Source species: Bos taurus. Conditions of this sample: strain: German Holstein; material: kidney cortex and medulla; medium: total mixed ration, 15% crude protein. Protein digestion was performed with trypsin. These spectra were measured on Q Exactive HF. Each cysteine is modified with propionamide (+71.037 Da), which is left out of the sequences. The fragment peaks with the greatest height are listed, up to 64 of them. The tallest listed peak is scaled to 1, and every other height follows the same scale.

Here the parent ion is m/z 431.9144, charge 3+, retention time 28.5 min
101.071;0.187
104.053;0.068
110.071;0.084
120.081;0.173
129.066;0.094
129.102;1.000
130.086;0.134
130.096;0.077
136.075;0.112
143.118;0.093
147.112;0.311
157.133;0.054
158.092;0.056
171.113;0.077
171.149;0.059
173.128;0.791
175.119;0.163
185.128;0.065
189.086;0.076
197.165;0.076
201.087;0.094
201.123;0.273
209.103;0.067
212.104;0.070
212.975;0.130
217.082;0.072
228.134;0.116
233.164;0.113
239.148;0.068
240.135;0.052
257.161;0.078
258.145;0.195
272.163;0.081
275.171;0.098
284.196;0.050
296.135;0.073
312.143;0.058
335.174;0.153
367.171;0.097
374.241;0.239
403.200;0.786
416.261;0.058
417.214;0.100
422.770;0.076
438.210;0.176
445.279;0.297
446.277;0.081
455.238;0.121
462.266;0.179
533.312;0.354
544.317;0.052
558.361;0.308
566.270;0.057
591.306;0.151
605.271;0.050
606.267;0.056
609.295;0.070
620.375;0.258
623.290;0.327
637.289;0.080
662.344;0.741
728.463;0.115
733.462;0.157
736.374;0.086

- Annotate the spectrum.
  y1-H2O at 129.10, b7 at 623.29, y1 at 147.11, y5 at 558.36, y4 at 445.28, y3 at 374.24, y2-NH3 at 258.15, imm. Q at 101.07, b5 at 438.21, y1-NH3 at 130.09, y7 at 728.46, y2 at 275.17, b4 at 367.17, b8 at 736.37, imm. H at 110.07, y2-H2O at 257.16, b3 at 296.14, b2 at 209.10, b6 at 566.27, b7-NH3 at 606.27, int(GLL) at 284.20, b7-H2O at 605.27

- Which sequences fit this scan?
  * AHSAAQGLLAVQK, confident, 99%

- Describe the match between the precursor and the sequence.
  The deviation from the calculated m/z of 431.9140 is +1.0 ppm.

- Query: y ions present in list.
  y1, y2, y3, y4, y5 and y7.

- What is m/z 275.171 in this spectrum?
  The ion y2 accounts for m/z 275.171: the last 2 residues (QK), charge 1+.